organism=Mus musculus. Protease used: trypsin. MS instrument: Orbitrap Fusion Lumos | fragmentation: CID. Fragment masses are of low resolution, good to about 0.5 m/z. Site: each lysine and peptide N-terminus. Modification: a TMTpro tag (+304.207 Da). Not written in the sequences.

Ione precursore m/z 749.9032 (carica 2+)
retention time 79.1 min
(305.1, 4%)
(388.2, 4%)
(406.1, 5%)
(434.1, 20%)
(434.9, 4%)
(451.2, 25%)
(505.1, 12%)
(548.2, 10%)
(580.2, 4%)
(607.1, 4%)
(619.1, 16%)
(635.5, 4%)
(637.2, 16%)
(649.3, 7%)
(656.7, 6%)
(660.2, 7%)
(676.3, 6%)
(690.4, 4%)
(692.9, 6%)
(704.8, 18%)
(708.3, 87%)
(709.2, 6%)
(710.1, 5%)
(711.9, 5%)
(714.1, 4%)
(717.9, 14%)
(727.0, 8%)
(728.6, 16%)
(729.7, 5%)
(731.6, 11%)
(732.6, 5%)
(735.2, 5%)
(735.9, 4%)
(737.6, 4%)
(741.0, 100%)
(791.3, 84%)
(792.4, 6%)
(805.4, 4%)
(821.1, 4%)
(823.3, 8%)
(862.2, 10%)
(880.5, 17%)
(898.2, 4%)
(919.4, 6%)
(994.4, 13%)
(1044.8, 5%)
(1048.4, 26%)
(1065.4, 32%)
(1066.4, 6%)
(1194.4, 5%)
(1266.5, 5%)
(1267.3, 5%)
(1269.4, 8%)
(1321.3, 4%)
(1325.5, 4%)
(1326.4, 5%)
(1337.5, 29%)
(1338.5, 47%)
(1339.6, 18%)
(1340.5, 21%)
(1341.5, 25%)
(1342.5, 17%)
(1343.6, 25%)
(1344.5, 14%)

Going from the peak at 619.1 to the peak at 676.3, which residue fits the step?
Peak-to-peak difference 57.2; matches glycine (G), residue mass 57.0.

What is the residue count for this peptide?
The peptide is 9 residues long.

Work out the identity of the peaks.
y1 +K at 451.2 | y2 +E at 580.2 | y3 +G at 637.2 | y4 +A at 708.3 | y5 +D at 823.3 | y6 +G at 880.5 | y7 +N at 994.4 | y8 +A at 1065.4 | b1 +E at 434.1 | b2 +A at 505.1 | b3 +N at 619.1 | b4 +G at 676.3 | b5 +D at 791.3 | b6 +A at 862.2 | y4-H2O at 690.4 | y5-H2O at 805.4 | a1 at 406.1 | b8 or y8-NH3 at 1048.4 | parent-H2O++ at 741.0 | y4 M+1 at 709.2 | b5 M+1 at 792.4 | y8 M+1 at 1066.4

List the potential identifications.
EANGDAGEK (very strong, 99%)

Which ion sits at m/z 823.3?
For m/z 823.3, the assignment is y5: the last 5 residues (DAGEK), charge 1+.

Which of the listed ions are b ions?
b1, b2, b3, b4, b5 and b6.

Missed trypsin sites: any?
No missed cleavages.